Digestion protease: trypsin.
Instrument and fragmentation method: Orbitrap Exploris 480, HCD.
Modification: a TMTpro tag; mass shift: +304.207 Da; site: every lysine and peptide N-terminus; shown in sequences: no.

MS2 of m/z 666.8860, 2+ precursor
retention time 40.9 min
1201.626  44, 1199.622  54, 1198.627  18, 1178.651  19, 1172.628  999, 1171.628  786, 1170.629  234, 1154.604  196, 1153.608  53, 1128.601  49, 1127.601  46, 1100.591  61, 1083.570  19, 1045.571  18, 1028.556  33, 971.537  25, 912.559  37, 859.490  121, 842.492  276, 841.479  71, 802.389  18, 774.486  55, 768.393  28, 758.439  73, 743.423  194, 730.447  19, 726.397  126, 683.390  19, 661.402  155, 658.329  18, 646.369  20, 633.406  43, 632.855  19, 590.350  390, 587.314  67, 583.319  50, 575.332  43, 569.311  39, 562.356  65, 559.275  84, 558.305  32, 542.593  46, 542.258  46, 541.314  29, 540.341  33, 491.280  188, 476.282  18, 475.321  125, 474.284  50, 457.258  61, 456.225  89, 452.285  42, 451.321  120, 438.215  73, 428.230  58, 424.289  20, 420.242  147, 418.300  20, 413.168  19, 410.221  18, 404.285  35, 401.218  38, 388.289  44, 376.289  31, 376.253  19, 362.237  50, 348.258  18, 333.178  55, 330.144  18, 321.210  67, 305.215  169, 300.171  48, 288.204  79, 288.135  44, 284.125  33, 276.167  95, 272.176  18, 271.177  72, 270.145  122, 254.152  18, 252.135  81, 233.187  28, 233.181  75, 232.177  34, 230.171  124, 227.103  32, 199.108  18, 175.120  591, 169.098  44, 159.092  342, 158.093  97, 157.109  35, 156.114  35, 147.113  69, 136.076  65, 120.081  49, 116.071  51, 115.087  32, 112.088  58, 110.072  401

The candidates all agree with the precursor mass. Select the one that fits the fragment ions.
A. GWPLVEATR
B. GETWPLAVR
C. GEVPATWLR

Option C. Ion matches (b and y): 5 for A, 5 for B and 14 for C.

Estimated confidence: 99%
Fragment annotation:
112.088	R-NH3 immonium
157.109	y1-H2O
158.093	y1-NH3
159.092	W immonium
175.120	y1
252.135	int. PAT-H2O
270.145	int. PAT
271.177	y2-NH3
288.204	y2
305.215	cleaved tag
362.237	b1
401.218	int. TWL
456.225	int. PATW
457.258	y3-NH3
474.284	y3
491.280	b2
558.305	y4-NH3
562.356	a3
569.311	int. PATWL
575.332	y4
590.350	b3
646.369	y5
726.397	y6-NH3
730.447	a5
743.423	y6
758.439	b5
841.479	b6-H2O
842.492	y7
859.490	b6
971.537	y8
1045.571	b7